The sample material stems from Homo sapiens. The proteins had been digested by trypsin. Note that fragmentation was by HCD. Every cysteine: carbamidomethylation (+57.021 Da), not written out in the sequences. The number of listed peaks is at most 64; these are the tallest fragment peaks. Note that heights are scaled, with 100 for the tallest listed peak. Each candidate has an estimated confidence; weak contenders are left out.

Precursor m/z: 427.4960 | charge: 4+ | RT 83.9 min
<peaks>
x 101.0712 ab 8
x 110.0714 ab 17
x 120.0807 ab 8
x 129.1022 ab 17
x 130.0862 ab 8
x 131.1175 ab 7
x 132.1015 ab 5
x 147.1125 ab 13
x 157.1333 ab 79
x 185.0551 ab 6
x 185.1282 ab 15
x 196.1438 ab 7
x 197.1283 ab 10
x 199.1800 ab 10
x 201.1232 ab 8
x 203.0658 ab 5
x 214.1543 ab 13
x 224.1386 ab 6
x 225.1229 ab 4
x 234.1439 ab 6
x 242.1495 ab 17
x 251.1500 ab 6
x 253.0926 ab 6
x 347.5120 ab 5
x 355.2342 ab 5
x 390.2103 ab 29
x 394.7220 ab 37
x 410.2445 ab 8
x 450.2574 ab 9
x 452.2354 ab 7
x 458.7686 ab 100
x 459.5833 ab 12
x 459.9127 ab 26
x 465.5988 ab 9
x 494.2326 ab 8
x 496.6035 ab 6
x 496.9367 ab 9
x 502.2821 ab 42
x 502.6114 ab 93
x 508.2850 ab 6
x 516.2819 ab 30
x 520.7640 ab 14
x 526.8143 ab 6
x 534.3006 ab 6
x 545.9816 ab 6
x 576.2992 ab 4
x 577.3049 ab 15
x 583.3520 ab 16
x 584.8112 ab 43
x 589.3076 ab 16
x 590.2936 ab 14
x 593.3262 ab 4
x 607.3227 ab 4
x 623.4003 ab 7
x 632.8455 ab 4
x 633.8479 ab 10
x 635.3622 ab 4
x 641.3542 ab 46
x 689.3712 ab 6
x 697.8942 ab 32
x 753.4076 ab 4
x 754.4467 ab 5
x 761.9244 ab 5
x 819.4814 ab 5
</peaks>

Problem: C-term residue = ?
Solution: Lysine (K)

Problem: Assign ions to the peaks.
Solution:
  147.11 y1 +K
  458.77 y7++
  516.28 y8++ +D
  584.81 y9++ +H
  390.21 y9+++
  641.35 y10++ +L
  697.89 y11++ +L
  465.60 y11+++
  761.92 y12++ +Q
  508.29 y12+++
  545.98 y13+++ +L
  185.13 b2 +AL
  129.10 y1-H2O
  130.09 y1-NH3
  450.26 y7-NH3++
  576.30 y9-NH3++
  632.85 y10-NH3++
  753.41 y12-NH3++
  157.13 a2
  214.15 int(LQ-CO)
  242.15 int(LQ)
  251.15 int(LH)
  253.09 int(HD)
  355.23 int(LQL)
  101.07 imm(Q)
  110.07 imm(H)

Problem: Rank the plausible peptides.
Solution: ALQLLHDIREQSRK
Conf.: confident, 99%

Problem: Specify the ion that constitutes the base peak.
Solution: The m/z 458.7686 peak is y7++, meaning the last 7 residues (IREQSRK), charge 2+.

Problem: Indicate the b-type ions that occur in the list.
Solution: b2.

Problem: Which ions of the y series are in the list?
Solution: y1, y7, y8, y9, y10, y11, y12 and y13.